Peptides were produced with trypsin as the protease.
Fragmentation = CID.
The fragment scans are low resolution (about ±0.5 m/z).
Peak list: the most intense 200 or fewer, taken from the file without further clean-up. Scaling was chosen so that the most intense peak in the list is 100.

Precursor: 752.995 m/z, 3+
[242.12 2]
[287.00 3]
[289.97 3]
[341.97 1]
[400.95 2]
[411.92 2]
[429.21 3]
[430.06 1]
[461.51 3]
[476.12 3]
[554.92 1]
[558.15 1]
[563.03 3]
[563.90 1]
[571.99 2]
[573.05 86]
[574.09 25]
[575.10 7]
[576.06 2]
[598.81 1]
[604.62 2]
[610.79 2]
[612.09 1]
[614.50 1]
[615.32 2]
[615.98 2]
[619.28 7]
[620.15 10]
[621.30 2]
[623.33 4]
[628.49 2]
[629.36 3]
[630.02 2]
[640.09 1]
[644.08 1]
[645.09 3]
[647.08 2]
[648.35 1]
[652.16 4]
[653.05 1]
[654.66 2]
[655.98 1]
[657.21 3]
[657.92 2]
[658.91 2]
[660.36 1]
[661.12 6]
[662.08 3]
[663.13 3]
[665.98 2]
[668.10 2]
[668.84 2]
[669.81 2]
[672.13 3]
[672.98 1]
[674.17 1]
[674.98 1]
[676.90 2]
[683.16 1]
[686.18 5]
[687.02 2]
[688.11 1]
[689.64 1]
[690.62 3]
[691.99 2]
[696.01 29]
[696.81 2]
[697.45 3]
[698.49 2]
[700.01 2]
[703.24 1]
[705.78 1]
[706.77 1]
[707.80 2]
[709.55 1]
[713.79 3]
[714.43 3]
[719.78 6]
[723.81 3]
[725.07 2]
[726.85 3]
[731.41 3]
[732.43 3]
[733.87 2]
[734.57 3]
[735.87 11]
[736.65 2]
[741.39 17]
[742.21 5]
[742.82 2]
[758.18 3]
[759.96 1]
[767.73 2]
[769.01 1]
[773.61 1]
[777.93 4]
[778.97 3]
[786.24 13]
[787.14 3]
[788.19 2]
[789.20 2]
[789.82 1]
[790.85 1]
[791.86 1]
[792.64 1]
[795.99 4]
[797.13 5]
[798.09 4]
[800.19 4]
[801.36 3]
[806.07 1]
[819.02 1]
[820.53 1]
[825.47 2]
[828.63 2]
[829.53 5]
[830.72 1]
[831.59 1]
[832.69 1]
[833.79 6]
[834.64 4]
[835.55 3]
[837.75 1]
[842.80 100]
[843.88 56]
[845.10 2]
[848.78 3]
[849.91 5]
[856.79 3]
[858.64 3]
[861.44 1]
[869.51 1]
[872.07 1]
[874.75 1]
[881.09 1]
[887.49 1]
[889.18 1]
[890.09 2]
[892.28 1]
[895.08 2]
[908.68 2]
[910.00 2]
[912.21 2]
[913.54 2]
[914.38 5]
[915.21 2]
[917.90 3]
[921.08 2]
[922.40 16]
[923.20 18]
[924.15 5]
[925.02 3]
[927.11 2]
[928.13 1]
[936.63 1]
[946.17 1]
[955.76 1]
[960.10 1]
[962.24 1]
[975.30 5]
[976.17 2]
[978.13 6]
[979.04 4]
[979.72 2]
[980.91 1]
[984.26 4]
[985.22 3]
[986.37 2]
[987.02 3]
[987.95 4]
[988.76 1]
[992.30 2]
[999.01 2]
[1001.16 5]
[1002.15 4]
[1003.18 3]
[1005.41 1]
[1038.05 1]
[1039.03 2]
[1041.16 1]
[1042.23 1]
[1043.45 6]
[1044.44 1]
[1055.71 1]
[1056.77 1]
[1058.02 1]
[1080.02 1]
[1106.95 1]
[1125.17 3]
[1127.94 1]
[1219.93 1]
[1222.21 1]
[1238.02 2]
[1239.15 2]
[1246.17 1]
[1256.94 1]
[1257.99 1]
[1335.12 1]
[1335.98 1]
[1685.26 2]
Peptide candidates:
1. EC(cam)QC(cam)FAMESISNNIPSVDR | firm, 99%
Molecular formula: C91H145N27O34S3
Bonds covered: 8 of 18
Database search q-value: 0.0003
Order not shown by the fragments: E1-F5, E8-S11, S16-R19
Fragment matches: y4 at 476.12; y5 at 573.05; y5 isotope at 574.09; b10-18^2+ or b10-17^2+ at 620.15; y6 at 686.18; y6 isotope at 687.02; b5 at 725.07; y13^2+ at 731.41; b13^2+ at 786.24; b6 at 795.99; y7 at 800.19; b14^2+ at 842.80; y8 at 914.38; y8 isotope at 915.21; b7 at 927.11; b7 isotope at 928.13